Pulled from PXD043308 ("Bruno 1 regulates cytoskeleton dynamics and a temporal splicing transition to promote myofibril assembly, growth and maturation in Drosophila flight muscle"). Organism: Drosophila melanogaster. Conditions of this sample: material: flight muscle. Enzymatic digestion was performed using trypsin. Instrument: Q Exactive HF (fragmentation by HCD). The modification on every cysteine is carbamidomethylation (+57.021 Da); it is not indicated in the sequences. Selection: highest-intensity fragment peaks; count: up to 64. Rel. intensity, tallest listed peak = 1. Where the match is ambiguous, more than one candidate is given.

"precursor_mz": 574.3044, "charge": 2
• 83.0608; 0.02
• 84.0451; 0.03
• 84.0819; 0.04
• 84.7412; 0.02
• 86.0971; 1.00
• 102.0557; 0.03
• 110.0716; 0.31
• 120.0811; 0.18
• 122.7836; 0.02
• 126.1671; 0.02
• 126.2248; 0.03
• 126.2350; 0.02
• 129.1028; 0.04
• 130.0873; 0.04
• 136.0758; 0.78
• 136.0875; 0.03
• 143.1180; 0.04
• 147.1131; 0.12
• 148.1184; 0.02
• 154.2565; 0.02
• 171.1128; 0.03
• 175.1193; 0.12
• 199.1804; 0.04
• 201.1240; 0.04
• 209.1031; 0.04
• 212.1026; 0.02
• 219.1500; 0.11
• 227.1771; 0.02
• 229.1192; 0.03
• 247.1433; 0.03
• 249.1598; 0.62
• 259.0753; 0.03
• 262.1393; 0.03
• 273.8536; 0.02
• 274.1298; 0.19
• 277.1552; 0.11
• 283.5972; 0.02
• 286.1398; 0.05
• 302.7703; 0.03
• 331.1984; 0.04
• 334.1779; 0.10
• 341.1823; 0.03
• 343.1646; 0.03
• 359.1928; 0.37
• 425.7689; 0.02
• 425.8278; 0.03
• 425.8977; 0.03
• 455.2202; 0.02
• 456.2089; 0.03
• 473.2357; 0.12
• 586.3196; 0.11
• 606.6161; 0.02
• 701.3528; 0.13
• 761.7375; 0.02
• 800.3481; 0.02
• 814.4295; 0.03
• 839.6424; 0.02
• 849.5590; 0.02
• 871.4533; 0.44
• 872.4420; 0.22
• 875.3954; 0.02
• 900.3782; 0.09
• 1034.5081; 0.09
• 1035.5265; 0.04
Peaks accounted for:
- 147.11: y1 +K
- 262.14: y2 +D
- 359.19: y3 +P
- 473.24: y4 +N
- 586.32: y5 +I
- 701.35: y6 +D
- 814.43: y7 +I
- 871.45: y8 +G
- 1034.51: y9 +Y
- 277.16: b2 +IY
- 334.18: b3 +G
- 129.10: y1-H2O
- 130.09: y1-NH3
- 341.18: y3-H2O
- 455.22: y4-H2O
- 456.21: y4-NH3
- 249.16: a2
- 143.12: GI-CO internal
- 171.11: GI internal
- 201.12: ID-CO internal
- 212.10: NP internal
- 229.12: ID internal
- 286.14: GID internal
- 84.08: K-NH3 immonium
- 86.10: L/I immonium
- 136.08: Y immonium
- 148.12: y1 isotope
Matches:
1) IYGIDINPDK - confident, 99%
PTMs: none; Theoretical neutral mass: 1146.5921 Da; Precursor mass error: +1.9 ppm; Matched intensity: 69%; Cleavages seen: 9 of 9; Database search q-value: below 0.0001; Organism: Drosophila melanogaster; Neutral mass: 1146.594 Da; Order not fixed by the main ion series: none